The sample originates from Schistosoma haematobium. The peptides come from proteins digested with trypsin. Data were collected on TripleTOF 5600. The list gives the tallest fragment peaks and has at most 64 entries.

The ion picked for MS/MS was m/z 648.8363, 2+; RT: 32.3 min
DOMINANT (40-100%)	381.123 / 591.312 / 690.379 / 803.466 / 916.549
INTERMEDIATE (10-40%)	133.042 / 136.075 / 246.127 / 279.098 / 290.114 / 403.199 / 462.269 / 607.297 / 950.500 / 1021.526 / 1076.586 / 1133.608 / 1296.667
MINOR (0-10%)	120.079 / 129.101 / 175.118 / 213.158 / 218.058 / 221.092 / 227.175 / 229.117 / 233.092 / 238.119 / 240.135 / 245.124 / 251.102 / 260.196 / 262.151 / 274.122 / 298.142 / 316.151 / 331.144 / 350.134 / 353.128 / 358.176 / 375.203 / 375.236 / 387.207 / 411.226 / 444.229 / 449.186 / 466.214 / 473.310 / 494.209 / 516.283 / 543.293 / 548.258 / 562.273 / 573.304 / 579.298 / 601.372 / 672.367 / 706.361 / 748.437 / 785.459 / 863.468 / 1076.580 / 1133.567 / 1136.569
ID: YGC[Carbamidomethyl]LLVESISR
Estimated probability: 0.99
PTMs: carbamidomethylation on C3 | Theoretical neutral mass: 1295.6544 Da | Error: +2.8 ppm | Order not fixed by the main ion series: none
Fragment annotation:
175.118 y1
262.151 y2
375.236 y3
462.269 y4
591.312 y5
690.379 y6
803.466 y7
916.549 y8
1076.580 y9
1133.608 y10
221.092 b2
381.123 b3
494.209 b4
607.297 b5
706.361 b6
245.124 y2-NH3
573.304 y5-H2O
672.367 y6-H2O
785.459 y7-H2O
353.128 a3
466.214 a4
579.298 a5
1296.667 precursor
227.175 int(LL)
229.117 int(VE)
246.127 int(C[Carbamidomethyl]L-CO)
274.122 int(C[Carbamidomethyl]L)
298.142 int(VES-H2O)
316.151 int(VES)
331.144 int(GC[Carbamidomethyl]L)
387.207 int(C[Carbamidomethyl]LL)
444.229 int(GC[Carbamidomethyl]LL)
133.042 imm. C(cam)
136.075 imm. Y